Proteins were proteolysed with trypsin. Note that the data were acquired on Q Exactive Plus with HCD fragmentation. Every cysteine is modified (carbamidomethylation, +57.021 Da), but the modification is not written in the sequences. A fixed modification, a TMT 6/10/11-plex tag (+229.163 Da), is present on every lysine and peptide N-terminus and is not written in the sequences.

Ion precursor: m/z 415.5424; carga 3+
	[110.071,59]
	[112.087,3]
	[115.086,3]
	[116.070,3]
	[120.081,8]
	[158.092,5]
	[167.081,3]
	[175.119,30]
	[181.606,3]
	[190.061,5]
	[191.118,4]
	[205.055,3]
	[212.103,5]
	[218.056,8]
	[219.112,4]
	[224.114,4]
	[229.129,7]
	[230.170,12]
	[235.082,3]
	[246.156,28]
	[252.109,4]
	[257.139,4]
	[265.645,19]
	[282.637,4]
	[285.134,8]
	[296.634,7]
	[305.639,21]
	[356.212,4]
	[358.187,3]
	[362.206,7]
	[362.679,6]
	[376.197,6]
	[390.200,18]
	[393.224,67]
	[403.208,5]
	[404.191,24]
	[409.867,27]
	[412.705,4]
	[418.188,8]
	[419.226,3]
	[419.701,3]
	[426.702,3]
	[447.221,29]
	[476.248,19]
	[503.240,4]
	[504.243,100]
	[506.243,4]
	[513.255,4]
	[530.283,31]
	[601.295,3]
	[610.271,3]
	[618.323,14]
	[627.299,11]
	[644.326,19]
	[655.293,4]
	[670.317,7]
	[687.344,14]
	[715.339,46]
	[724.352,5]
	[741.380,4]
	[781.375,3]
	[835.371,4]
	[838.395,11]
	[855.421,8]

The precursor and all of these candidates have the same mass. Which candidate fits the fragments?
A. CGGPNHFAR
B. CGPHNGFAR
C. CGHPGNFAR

A = CGGPNHFAR. The counts of b and y ions that match are 14 for A, 7 for B and 7 for C.

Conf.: very high
Peak assignments:
y1	175.119
y2	246.156
y3	393.224
y4	530.283
y4 2+	265.645
y5	644.326
y6	741.380
y8	855.421
b1	390.200
b2	447.221
b3	504.243
b4	601.295
b5	715.339
b6 2+	426.702
y1-NH3	158.092
y2-NH3	229.129
y3-NH3	376.197
y4-NH3	513.255
y5-NH3	627.299
y6-NH3	724.352
y6-NH3 2+	362.679
y7-NH3	781.375
y8-NH3	838.395
y8-NH3 2+	419.701
b6-NH3	835.371
b6-NH3 2+	418.188
a1	362.206
a2	419.226
a3	476.248
a5	687.344
p-NH3 3+	409.867
int. FA-CO	191.118
int. PN	212.103
int. FA	219.112
int. NH-CO	224.114
int. NH	252.109
int. HF-CO	257.139
int. HF	285.134
imm. H	110.071
imm. R-NH3	112.087
imm. F	120.081
tag ion	230.170